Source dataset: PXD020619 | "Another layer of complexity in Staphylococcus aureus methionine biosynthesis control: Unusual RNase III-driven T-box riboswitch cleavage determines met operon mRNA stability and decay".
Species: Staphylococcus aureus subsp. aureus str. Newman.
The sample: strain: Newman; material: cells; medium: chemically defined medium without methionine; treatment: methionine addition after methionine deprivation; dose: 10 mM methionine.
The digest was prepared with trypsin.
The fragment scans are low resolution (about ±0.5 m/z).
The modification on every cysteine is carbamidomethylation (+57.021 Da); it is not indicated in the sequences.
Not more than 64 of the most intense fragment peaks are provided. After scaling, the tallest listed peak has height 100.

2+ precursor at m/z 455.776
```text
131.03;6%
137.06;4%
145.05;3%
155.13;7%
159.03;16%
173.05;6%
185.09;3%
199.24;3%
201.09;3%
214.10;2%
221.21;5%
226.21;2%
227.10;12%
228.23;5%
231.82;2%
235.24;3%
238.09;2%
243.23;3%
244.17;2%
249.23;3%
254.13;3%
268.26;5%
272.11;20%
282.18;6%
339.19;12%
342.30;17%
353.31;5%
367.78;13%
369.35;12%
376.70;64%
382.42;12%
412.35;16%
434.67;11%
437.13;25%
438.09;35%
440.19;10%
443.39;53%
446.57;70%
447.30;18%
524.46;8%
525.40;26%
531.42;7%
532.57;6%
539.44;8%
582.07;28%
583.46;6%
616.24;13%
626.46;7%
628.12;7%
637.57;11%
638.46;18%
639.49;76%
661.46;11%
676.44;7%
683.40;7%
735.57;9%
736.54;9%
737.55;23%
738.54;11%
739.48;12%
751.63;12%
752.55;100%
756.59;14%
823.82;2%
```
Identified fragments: 155.13 = y(1) +K[Label:13C(6)15N(2)], 268.26 = y(2) +I, 339.19 = y(3) +A, 438.09 = y(4) +V, 525.40 = y(5) +S, 639.49 = y(6) +N, 752.55 = y(7) +L, 376.70 = y(7) 2+, 412.35 = y(8) 2+ +A, 159.03 = b(2) +SA, 272.11 = b(3) +L, 756.59 = b(8), 137.06 = y(1)-H2O, 254.13 = b(3)-H2O, 626.46 = b(7)-NH3, 739.48 = b(8)-NH3, 131.03 = a(2), 446.57 = precursor-H2O 2+
Leading candidate: SALNSVAIK[Label:13C(6)15N(2)], 99%
Mods: a heavy SILAC label on K9
Share of listed intensity explained: 53%
Bond coverage: 8 of 8
Observed mass: 909.537 Da
Stretches of unproven order: none